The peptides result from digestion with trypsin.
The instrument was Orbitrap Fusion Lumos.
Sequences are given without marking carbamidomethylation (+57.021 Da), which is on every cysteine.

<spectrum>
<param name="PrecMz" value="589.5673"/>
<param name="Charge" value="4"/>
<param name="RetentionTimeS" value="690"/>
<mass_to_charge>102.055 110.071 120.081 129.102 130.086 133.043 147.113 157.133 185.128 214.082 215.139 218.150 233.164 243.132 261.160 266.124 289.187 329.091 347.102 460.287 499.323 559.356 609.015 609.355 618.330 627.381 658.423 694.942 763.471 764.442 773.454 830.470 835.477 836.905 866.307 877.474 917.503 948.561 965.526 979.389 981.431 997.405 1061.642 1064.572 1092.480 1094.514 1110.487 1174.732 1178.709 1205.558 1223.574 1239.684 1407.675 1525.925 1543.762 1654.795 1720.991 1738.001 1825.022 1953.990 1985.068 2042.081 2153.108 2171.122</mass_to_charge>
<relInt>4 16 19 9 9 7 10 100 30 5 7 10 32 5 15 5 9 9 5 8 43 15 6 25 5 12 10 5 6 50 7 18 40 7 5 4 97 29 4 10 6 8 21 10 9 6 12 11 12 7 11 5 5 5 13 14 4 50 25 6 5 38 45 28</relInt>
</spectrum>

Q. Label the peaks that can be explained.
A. y1 +K at 147.113, y2 +A at 218.150, y3 +A at 289.187, y5 +PL at 499.323, y6 +Q at 627.381, y7 +H at 764.442, y8 +A at 835.477, y9 +L at 948.561, y10 +L at 1061.642, y11 +I at 1174.732, y14 +HTI at 1525.925, y14²⁺ at 763.471, y16 +PD at 1738.001, y17 +S at 1825.022, y17³⁺ at 609.015, y18 +C at 1985.068, y19 +G at 2042.081, y20 +E at 2171.122, b2 +AL at 185.128, b18 at 1953.990, y1-H2O at 129.102, y1-NH3 at 130.086, y20-H2O at 2153.108, a2 at 157.133, int TI at 215.139, int LE at 243.132, int HQ at 266.124, int EGC-H2O at 329.091, int EGC at 347.102, Imm-E at 102.055, Imm-H at 110.071, Imm-C(cam) at 133.043

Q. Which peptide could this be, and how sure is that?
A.
1) ALEGCSPDHTIILLAHQPLAAK - 0.99